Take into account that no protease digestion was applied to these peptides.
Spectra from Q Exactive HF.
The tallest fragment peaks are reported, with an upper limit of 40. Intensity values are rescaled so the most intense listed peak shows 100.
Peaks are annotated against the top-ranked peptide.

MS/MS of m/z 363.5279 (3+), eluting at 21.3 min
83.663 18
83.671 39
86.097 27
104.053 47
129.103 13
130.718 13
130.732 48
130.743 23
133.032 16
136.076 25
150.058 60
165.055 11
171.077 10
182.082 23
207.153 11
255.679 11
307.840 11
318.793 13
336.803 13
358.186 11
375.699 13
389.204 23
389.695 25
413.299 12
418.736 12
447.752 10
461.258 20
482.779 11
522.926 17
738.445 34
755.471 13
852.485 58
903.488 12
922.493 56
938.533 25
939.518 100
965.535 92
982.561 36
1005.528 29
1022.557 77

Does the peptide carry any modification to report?
None to report.

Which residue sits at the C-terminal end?
The residue is methionine (M).

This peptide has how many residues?
9 residues long.

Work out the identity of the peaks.
imm. M 104.05, y1 150.06, b3++ 207.15, b4++ 255.68, b3 413.30, b8-H2O++ 461.26, b6 738.45, b7 852.49, b8-NH3 922.49, b8 939.52

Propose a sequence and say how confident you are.
1) RKKPPMNSM - 99%